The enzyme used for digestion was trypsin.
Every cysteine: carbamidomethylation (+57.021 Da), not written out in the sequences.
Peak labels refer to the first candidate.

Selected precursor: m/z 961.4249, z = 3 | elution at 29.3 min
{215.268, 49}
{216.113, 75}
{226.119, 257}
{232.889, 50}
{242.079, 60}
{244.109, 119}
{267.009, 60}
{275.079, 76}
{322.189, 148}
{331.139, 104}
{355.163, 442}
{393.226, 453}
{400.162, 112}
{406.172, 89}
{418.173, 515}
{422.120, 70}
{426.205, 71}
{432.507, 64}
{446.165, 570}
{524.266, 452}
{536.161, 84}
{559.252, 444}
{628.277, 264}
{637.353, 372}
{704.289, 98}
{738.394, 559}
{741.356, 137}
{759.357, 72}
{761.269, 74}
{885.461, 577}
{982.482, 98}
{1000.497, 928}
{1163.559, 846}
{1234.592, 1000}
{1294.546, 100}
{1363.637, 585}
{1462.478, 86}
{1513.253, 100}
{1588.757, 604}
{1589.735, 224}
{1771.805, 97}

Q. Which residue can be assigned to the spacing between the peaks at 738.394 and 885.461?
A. Gap of 147.067 observed, consistent with residue mass 147.068 for phenylalanine (F).

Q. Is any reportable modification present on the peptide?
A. No.

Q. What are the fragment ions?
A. y2 +FR (322.189), y3 +A (393.226), y4 +M (524.266), y5 +L (637.353), y6 +T (738.394), y7 +F (885.461), y8 +D (1000.497), y9 +Y (1163.559), y10 +A (1234.592), y11 +E (1363.637), y13 +PQ (1588.757), b4 (446.165), b5 +I (559.252), b7 +SL (759.357), y8-H2O (982.482), b3-H2O (242.079), b6-H2O (628.277), b7-H2O (741.356), a4 (418.173), GW-CO internal (216.113), PQ internal (226.119), GW internal (244.109), CN internal (275.079), SGW internal (331.139), PQE internal (355.163), CTC internal (422.120), CTCN internal (536.161), PQEAYD internal (704.289)

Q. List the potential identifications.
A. DSGWISLCTCNPQEAYDFTLMAFR
Confidence in the match: firm, 99%

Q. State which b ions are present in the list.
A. b4, b5 and b7.